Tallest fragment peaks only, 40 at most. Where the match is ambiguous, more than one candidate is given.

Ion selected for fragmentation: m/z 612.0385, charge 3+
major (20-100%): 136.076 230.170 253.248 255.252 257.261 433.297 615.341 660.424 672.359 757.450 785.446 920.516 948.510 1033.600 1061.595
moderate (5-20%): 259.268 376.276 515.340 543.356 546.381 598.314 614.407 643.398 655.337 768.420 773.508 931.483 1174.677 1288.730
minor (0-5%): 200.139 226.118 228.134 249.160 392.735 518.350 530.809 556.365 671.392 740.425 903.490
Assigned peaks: y1 +K[+229.1629] = 376.276 | y2 +G = 433.297 | y3 +L = 546.381 | y4 +N = 660.424 | y5 +I = 773.508 | b3 +[+229.1629]-RND = 615.341 | b4 +G = 672.359 | b5 +I = 785.446 | b6 +Y = 948.510 | b7 +I = 1061.595 | b8 +I = 1174.677 | b9 +N = 1288.730 | y4-NH3 = 643.398 | b3-NH3 = 598.314 | b4-NH3 = 655.337 | b5-NH3 = 768.420 | b6-NH3 = 931.483 | a5 = 757.450 | a6 = 920.516 | a7 = 1033.600 | internal IN-CO = 200.139 | internal IN = 228.134 | Imm-Y = 136.076 | intact tag = 230.170
Suggested sequence: [+229.1629]-RNDGIYIINLGK[+229.1629]
Match probability: 99%
Close rivals: n/a
Mods: a TMT 6/10/11-plex tag on the N-terminus and a TMT 6/10/11-plex tag on K12 | Calculated mass: 1833.0878 Da | Share of listed intensity explained: 75%

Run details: Sample from Lathyrus oleraceus subsp. oleraceus. Conditions of this sample: material: seed protein isolate. enzyme=trypsin. Spectrometer: Q Exactive.